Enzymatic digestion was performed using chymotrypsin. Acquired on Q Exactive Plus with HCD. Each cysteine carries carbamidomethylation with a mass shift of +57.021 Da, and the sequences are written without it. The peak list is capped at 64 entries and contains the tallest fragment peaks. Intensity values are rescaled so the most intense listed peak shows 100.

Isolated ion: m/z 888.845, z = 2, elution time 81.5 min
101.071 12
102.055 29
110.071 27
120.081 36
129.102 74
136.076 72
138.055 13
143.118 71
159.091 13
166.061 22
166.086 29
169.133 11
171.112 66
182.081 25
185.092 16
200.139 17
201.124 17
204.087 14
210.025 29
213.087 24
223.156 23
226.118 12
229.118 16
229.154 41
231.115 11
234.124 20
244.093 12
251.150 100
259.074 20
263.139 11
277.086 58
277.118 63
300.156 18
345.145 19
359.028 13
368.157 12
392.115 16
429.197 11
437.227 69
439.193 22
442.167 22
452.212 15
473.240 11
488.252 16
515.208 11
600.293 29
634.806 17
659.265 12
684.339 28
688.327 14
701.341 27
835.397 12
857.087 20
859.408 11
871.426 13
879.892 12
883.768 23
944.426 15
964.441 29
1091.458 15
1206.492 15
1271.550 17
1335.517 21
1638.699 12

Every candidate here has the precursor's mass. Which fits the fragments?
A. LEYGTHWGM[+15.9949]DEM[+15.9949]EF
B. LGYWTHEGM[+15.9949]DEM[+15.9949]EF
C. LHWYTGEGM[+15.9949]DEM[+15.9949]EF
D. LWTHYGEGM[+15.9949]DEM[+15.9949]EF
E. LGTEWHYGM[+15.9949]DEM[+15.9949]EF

C (LHWYTGEGM[+15.9949]DEM[+15.9949]EF). b and y ions with a match: 6 for A, 7 for B, 10 for C, 7 for D and 7 for E.

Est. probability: 0.99
What each peak is: {"imm(E)": 102.06, "imm(H)": 110.07, "imm(F)": 120.08, "imm(Y)": 136.08, "imm(W)": 159.09, "y1+": 166.09, "a2+": 223.16, "int. GEG": 244.09, "b2+": 251.15, "y2-H2O+": 277.12, "int. M[+15.9949]DE": 392.12, "b3+": 437.23, "y3+": 442.17, "b4+": 600.29, "b11-H2O++": 659.27, "b5+": 701.34, "b8+": 944.43, "b9+": 1091.46, "b10+": 1206.49, "b11+": 1335.52}